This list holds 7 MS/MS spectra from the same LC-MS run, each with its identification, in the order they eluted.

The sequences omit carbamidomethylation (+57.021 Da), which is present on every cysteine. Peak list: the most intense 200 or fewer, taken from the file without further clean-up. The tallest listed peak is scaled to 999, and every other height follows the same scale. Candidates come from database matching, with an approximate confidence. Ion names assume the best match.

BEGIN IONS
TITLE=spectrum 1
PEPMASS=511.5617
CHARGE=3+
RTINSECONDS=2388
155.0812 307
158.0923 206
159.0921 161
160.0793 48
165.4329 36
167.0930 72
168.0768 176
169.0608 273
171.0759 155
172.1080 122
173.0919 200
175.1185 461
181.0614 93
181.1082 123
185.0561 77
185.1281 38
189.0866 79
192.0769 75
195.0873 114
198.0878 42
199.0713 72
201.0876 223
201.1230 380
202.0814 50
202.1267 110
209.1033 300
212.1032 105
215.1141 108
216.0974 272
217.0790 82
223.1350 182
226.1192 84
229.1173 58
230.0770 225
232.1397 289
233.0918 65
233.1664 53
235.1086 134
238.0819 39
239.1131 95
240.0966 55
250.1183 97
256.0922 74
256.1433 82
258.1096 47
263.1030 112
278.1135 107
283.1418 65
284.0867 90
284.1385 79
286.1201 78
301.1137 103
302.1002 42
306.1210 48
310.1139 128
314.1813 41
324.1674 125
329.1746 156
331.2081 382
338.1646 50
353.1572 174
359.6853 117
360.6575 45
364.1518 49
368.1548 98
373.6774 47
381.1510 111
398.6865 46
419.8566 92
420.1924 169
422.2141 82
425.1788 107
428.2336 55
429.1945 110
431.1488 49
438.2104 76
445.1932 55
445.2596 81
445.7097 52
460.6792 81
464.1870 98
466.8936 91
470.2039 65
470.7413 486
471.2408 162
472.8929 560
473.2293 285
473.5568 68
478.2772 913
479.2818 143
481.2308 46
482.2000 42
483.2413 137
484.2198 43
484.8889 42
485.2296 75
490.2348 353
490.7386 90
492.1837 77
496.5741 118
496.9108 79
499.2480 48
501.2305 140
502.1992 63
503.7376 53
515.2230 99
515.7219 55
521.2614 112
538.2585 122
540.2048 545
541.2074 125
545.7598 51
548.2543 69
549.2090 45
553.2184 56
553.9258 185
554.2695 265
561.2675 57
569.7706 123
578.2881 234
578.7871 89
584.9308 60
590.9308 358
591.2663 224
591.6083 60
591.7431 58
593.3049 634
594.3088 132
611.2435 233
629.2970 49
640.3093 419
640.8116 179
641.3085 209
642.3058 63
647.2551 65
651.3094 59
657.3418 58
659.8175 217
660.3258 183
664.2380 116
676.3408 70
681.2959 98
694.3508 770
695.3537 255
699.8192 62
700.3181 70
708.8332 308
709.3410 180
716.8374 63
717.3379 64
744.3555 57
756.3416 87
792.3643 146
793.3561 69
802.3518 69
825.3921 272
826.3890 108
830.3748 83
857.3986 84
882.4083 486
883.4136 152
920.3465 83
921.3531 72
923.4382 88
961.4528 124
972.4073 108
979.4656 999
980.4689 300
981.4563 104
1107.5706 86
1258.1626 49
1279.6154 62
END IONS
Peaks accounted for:
175.1185  y1 +R
483.2413  y4 +GNH
554.2695  y5 +A
756.3416  y7 +DS
857.3986  y8 +T
429.1945  y8^2+
972.4073  y9 +D
230.0770  b2 +DN
301.1137  b3 +A
561.2675  b5 +LF
158.0923  y1-17
420.1924  y8-18^2+
700.3181  y13-18^2+
284.0867  b3-17
202.0814  a2
Ranked matches:
#1 DNALFDTDSAGNHR | high, 90%
Mods: none
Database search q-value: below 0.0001
Organism: Cupriavidus metallidurans
Stretches of unproven order: D1-N2, L4-F5, D8-S9, G11-H13
Further peaks fit a co-eluting peptide: QGAEGDAHGDKPGMTDFVGR [z=4] - y2 232.1397, y3 331.2081, y4 478.2772, y5 593.3049, y6 694.3508, y7 825.3921, y8 882.4083, y9 979.4656, y12 1279.6154

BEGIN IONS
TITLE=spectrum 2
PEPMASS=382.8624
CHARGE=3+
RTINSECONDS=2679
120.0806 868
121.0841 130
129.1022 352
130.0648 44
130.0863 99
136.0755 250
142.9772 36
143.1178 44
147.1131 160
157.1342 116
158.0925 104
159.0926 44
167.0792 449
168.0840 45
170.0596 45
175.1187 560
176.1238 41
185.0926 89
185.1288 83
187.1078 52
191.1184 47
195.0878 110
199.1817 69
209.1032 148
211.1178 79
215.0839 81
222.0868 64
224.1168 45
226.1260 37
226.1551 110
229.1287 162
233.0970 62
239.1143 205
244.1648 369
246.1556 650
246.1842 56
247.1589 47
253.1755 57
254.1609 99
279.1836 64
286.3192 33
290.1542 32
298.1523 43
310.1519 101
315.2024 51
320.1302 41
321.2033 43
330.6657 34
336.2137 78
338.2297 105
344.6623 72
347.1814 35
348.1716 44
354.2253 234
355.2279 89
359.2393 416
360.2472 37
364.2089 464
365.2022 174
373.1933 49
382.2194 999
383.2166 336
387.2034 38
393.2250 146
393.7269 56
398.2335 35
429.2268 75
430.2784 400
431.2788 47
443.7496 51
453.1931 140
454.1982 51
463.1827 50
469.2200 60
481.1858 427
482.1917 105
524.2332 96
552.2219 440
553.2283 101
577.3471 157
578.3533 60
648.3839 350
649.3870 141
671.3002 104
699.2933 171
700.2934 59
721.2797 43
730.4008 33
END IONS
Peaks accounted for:
175.1187  y1 +R
246.1556  y2 +A
359.2393  y3 +I
430.2784  y4 +A
577.3471  y5 +F
648.3839  y6 +A
393.2250  y7^2+ +H
443.7496  y8^2+ +T
158.0925  y1-17
229.1287  y2-17
481.1858  b4-18
552.2219  b5-18
699.2933  b6-18
233.0970  a2
157.1342  int. AI-28
185.1288  int. AI
209.1032  int. HA
211.1178  int. TH-28
239.1143  int. TH
310.1519  int. THA
120.0806  immonium F
121.0841  immonium F M+1
176.1238  y1 M+1
247.1589  y2 M+1
393.7269  y7^2+ M+1
431.2788  y4 M+1
482.1917  b4-18 M+1
553.2283  b5-18 M+1
578.3533  y5 M+1
649.3870  y6 M+1
700.2934  b6-18 M+1
Ranked matches:
#1 EMTHAFAIAR | very high, 99%
Mods: none
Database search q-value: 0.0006
Organism: Cupriavidus metallidurans
Stretches of unproven order: E1-M2

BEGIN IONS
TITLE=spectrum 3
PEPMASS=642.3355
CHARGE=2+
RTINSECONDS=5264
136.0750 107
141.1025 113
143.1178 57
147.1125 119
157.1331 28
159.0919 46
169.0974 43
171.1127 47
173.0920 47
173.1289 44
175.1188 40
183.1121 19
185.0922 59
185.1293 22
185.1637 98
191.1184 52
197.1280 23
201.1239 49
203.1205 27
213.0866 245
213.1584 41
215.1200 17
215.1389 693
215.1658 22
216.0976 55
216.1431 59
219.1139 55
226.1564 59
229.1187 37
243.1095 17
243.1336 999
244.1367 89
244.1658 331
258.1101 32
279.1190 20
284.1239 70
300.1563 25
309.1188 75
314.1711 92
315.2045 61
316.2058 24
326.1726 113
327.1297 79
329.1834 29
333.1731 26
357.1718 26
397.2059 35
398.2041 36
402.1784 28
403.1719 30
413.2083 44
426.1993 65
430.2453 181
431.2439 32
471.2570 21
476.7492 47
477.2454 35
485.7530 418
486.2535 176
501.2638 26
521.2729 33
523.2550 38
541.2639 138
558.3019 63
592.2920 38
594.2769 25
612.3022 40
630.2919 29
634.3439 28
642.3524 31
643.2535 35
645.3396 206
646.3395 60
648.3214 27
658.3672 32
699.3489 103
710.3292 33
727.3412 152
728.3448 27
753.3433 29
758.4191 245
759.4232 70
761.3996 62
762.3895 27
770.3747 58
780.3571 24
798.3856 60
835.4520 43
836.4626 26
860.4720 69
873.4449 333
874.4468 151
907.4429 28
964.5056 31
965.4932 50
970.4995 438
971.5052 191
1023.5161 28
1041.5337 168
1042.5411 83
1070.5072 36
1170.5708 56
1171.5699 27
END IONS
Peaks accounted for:
147.1125  y1 +K
244.1658  y2 +P
430.2453  y3 +W
558.3019  y4 +Q
645.3396  y5 +S
758.4191  y6 +L
873.4449  y7 +D
970.4995  y8 +P
485.7530  y8^2+
1041.5337  y9 +A
521.2729  y9^2+
1170.5708  y10 +E
243.1336  b2 +LE
314.1711  b3 +A
226.1564  y2-18
476.7492  y8-18^2+
1023.5161  y9-18
215.1389  a2
141.1025  int. AP-28
169.0974  int. AP
173.1289  int. LS-28
183.1121  int. LS-18
185.0922  int. PD-28
201.1239  int. LS
213.0866  int. PD
216.0976  int. SQ
229.1187  int. DL
284.1239  int. APD
326.1726  int. PDL
329.1834  int. LSQ
397.2059  int. APDL
402.1784  int. SQW
541.2639  int. PDLSQ
727.3412  int. PDLSQW
159.0919  immonium W
216.1431  a2 M+1
244.1367  b2 M+1
486.2535  y8^2+ M+1
646.3395  y5 M+1
728.3448  int. PDLSQW M+1
759.4232  y6 M+1
874.4468  y7 M+1
971.5052  y8 M+1
1042.5411  y9 M+1
1171.5699  y10 M+1
Ranked matches:
#1 LEAPDLSQWPK | very high, 99%
Mods: none
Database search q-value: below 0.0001
Organism: Cupriavidus metallidurans
Stretches of unproven order: none

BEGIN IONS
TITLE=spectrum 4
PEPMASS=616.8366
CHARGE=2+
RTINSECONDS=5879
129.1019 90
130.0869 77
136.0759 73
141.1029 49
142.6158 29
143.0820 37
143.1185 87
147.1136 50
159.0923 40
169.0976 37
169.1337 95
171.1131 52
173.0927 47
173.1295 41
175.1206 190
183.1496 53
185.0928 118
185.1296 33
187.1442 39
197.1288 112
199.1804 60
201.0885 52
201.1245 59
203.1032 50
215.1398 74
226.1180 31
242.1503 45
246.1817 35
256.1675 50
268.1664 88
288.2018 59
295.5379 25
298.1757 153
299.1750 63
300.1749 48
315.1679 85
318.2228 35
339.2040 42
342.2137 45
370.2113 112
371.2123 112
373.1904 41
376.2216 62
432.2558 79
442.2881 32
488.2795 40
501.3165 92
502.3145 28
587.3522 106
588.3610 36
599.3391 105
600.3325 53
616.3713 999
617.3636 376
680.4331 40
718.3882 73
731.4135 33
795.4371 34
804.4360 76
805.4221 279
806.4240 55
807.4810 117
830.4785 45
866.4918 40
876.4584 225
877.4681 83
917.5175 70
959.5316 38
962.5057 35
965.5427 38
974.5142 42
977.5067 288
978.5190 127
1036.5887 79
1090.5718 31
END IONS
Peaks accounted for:
175.1206  y1 +R
288.2018  y2 +L
488.2795  y4 +AE
587.3522  y5 +V
718.3882  y6 +M
805.4221  y7 +S
876.4584  y8 +A
977.5067  y9 +T
1090.5718  y10 +I
143.0820  b2 +AA
256.1675  b3 +I
339.2040  b4-18
588.3610  y5 M+1
806.4240  y7 M+1
877.4681  y8 M+1
Ranked matches:
#1 AAITASMVAELR | very high, 99%
Mods: none
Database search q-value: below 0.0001
Organism: Cupriavidus metallidurans
Stretches of unproven order: A9-E10

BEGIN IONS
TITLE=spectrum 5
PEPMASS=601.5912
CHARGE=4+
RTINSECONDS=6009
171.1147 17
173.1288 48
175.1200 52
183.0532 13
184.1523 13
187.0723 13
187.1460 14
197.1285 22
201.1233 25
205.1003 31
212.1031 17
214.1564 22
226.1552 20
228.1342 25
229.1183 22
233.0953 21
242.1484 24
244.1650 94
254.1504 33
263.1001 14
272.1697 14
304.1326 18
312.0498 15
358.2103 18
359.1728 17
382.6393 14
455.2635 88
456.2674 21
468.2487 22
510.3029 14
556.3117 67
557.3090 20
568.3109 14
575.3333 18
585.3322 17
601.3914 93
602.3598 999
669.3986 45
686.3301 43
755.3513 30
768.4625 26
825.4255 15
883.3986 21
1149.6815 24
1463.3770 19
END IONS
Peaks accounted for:
244.1650  y2 +PK
358.2103  y3 +N
455.2635  y4 +P
228.1342  y4^2+
556.3117  y5 +T
669.3986  y6 +I
768.4625  y7 +V
1149.6815  y11
575.3333  y11^2+
242.1484  b2 +QI
226.1552  y2-18
468.2487  b4-17
883.3986  b7-17
214.1564  a2
201.1233  int. DL-28
212.1031  int. PN
229.1183  int. DL
254.1504  int. PGV
456.2674  y4 M+1
Ranked matches:
#1 QIKDWNDLIKPGVQVITPNPK | high, 90%
Mods: none
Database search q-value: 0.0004
Organism: Cupriavidus metallidurans
Stretches of unproven order: Q1-I2, K3-K10, P11-Q14, P20-K21

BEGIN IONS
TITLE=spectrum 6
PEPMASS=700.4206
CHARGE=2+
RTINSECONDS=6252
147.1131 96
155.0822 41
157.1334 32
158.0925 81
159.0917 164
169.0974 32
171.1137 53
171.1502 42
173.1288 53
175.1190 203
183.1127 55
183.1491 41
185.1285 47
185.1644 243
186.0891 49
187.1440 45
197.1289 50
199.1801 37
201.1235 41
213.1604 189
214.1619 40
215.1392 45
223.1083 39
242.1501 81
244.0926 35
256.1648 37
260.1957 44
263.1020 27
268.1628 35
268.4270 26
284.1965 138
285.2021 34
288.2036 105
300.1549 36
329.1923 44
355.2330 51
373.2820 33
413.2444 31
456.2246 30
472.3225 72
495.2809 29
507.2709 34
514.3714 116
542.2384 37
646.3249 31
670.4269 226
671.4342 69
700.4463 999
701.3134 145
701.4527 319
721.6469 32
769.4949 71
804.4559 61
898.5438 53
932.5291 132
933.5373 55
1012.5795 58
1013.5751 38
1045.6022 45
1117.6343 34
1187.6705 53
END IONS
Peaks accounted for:
147.1131  y1 +K
260.1957  y2 +L
373.2820  y3 +I
804.4559  y7
932.5291  y9 +GA
1045.6022  y10 +L
1187.6705  y12 +AA
213.1604  b2 +IV
284.1965  b3 +A
355.2330  b4 +A
185.1644  a2
242.1501  int. VAA
256.1648  int. AAL
214.1619  b2 M+1
285.2021  b3 M+1
933.5373  y9 M+1
Ranked matches:
#1 IVAALGAGCTLILK | very high, 99%
Mods: only the fixed ones
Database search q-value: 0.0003
Organism: Cupriavidus metallidurans
Stretches of unproven order: I1-V2, G6-A7, G8-L11

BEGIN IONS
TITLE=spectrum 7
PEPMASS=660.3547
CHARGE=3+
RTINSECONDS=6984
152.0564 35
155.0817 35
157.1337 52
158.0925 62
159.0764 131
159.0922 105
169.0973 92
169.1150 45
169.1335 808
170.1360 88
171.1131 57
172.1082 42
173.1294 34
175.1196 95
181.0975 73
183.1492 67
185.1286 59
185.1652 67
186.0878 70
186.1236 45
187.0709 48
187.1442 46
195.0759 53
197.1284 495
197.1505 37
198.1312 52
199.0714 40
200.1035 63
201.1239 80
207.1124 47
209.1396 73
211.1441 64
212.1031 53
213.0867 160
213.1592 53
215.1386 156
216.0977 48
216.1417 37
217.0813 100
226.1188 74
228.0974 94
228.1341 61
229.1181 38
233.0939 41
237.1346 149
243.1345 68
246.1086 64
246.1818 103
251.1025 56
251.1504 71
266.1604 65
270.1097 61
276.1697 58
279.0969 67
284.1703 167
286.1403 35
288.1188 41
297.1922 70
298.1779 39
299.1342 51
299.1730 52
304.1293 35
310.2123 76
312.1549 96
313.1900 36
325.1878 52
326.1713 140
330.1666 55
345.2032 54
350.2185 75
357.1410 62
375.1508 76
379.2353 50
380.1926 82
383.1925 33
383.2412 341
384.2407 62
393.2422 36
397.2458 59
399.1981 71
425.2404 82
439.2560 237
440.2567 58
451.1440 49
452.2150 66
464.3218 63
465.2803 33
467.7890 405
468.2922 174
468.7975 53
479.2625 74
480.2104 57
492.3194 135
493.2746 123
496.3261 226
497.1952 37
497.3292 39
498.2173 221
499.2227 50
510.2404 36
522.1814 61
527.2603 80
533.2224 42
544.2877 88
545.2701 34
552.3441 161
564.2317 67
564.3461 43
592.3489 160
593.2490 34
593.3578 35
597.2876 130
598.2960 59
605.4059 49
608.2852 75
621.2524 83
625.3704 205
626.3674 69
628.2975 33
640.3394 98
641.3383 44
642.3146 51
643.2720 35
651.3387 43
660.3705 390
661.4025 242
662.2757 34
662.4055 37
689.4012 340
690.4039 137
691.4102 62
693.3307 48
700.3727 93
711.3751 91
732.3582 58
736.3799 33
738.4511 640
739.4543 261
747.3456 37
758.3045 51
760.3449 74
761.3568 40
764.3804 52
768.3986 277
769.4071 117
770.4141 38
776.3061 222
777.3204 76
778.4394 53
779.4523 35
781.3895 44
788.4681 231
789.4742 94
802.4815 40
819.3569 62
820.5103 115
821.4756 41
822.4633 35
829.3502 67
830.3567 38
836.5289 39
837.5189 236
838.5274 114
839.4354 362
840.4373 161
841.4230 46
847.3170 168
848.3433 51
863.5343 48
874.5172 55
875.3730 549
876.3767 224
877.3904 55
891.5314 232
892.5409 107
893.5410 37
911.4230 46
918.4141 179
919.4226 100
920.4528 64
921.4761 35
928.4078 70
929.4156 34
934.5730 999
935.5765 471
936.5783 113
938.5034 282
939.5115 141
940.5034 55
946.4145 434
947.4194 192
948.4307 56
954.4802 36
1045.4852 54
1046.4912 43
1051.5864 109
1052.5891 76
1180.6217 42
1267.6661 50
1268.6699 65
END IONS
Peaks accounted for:
246.1818  y2 +VK
383.2412  y3 +H
496.3261  y4 +I
625.3704  y5 +E
313.1900  y5^2+
738.4511  y6 +I
837.5189  y7 +V
934.5730  y8 +P
467.7890  y8^2+
940.5034  y17^2+
197.1284  b2 +VP
312.1549  b3 +D
425.2404  b4 +I
597.2876  b6 +GD
760.3449  b7 +Y
875.3730  b8 +D
946.4145  b9 +A
1045.4852  b10 +V
928.4078  b9-18
169.1335  a2
397.2458  a4
732.3582  a7
159.0764  int. DA-28
171.1131  int. IG
185.1652  int. VI-28
187.0709  int. DA
201.1239  int. DI-28
209.1396  int. HV-28
213.0867  int. PD
213.1592  int. VI
215.1386  int. IE-28
229.1181  int. DI
237.1346  int. HV
243.1345  int. IE
251.1025  int. DY-28
251.1504  int. IH
279.0969  int. DY
286.1403  int. DIG
310.2123  int. PVI
326.1713  int. PDI
350.2185  int. IHV
380.1926  int. EIH
383.1925  int. PDIG
439.2560  int. PVIE
451.1440  int. GDYD
479.2625  int. EIHV
493.2746  int. IEIH
498.2173  int. PDIGD
689.4012  int. PVIEIH
170.1360  a2 M+1
198.1312  b2 M+1
216.1417  int. IE-28 M+1
384.2407  y3 M+1
440.2567  int. PVIE M+1
468.2922  y8^2+ M+1
468.7975  y8^2+ M+2
497.3292  y4 M+1
499.2227  int. PDIGD M+1
598.2960  b6 M+1
690.4039  int. PVIEIH M+1
691.4102  int. PVIEIH M+2
739.4543  y6 M+1
838.5274  y7 M+1
876.3767  b8 M+1
929.4156  b9-18 M+1
935.5765  y8 M+1
936.5783  y8 M+2
947.4194  b9 M+1
948.4307  b9 M+2
1046.4912  b10 M+1
Ranked matches:
#1 VPDIGDYDAVPVIEIHVK | very high, 99%
Mods: none
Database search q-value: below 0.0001
Organism: Cupriavidus metallidurans
Stretches of unproven order: G5-D6, V17-K18

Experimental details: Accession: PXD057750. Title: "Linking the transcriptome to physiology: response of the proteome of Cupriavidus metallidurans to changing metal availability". The biological material was derived from Cupriavidus metallidurans CH34. Conditions of this sample: medium: Tris-buffered mineral salt medium with sodium gluconate. Proteins were cut into peptides with trypsin. These are HCD spectra acquired on Orbitrap Exploris 480.